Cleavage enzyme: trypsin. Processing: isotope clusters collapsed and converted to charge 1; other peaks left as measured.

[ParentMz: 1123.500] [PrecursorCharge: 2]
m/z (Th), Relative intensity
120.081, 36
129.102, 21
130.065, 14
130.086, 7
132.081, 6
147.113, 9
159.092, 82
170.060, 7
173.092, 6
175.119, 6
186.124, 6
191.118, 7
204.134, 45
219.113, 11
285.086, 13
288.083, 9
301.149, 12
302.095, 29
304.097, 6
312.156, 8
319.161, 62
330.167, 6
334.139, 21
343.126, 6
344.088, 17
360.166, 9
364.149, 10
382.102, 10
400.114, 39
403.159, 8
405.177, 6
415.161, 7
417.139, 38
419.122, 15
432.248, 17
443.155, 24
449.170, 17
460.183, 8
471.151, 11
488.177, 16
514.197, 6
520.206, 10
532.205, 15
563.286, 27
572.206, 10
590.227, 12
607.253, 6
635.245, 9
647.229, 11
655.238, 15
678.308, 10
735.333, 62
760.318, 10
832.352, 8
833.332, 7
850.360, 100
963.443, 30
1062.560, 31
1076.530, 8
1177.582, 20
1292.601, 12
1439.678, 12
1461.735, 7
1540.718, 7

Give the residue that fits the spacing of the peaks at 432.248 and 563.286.
Difference 131.038, in line with methionine (M) (residue mass 131.040).

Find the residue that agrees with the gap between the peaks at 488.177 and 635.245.
The observed gap, 147.068, agrees with the residue mass of phenylalanine (F), 147.068.

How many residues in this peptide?
Number of residues: 20.

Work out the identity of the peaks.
{"147.113": "y1 +K", "204.134": "y2 +G", "319.161": "y3 +D", "432.248": "y4 +I", "563.286": "y5 +M", "678.308": "y6 +D", "735.333": "y7 +G", "850.360": "y8 +N(+0.98)", "963.443": "y9 +L", "1076.530": "y10 +L", "1177.582": "y11 +T", "1292.601": "y12 +D", "1439.678": "y13 +F", "1540.718": "y14 +T", "417.139": "b3 +WDD", "488.177": "b4 +A", "635.245": "b5 +F", "129.102": "y1-18", "130.086": "y1-17", "186.124": "y2-18", "301.149": "y3-18", "832.352": "y8-18", "833.332": "y8-17", "460.183": "a4", "607.253": "a5", "173.092": "int(AT)", "191.118": "int(AF-28)", "219.113": "int(AF)", "288.083": "int(N(+0.98)GD)", "304.097": "int(GDM)", "312.156": "int(DTL-18)", "330.167": "int(DTL)", "334.139": "int(DAF)", "364.149": "int(TFD)", "405.177": "int(DAFA)", "419.122": "int(N(+0.98)GDM)", "449.170": "int(DDAF)", "120.081": "immonium F", "159.092": "immonium W"}

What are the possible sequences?
WDDAFATFDTLLN(+0.98)GDMIDGK (firm, 99%)

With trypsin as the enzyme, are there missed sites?
No missed cleavages.

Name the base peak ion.
That peak, m/z 850.360, is y8: the last 8 residues (NGDMIDGK), charge 1+.

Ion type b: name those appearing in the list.
b3, b4 and b5.